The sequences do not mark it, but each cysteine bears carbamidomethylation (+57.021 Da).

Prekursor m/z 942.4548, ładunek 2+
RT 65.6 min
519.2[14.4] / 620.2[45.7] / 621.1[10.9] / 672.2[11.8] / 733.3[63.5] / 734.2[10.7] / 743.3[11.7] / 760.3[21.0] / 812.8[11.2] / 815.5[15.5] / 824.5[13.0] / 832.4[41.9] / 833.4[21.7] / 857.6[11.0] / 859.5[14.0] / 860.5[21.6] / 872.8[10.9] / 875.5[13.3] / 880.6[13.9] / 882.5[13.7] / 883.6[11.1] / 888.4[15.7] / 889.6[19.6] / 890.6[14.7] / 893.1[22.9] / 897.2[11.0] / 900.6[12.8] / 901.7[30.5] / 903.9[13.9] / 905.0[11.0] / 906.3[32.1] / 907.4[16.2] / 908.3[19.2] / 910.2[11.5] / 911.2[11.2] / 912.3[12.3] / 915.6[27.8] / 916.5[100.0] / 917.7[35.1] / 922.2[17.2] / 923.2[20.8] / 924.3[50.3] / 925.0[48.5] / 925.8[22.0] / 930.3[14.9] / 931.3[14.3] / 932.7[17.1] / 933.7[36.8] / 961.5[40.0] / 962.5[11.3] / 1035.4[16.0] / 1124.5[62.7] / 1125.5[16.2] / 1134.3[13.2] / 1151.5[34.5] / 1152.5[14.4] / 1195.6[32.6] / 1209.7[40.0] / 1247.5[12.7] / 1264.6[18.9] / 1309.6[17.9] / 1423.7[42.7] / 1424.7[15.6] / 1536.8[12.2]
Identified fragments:
* 519.2 = y4
* 620.2 = y5
* 621.1 = y5 iso1
* 672.2 = b6-NH3
* 733.3 = y6
* 734.2 = y6 iso1
* 743.3 = b7-NH3
* 760.3 = b7
* 832.4 = y7
* 833.4 = y7 iso1
* 933.7 = p-H2O^2
* 961.5 = y8
* 962.5 = y8 iso1
* 1035.4 = b9-NH3
* 1124.5 = y9
* 1125.5 = y9 iso1
* 1151.5 = b10
* 1152.5 = b10 iso1
* 1195.6 = y10
* 1247.5 = b11-NH3
* 1264.6 = b11
* 1309.6 = y11
* 1423.7 = y12
* 1424.7 = y12 iso1
* 1536.8 = y13
Call: FAEINNAYEVLTDQEK
How sure: very strong
Other candidates: -
Modified residues: none | Molecular formula: C83H126N20O30 | Mass error: +0.1 ppm | Bonds covered: 10 of 15

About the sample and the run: The enzyme used for digestion was trypsin. Method used for fragmentation: CID. MS2 resolution: low (0.5 m/z tolerance).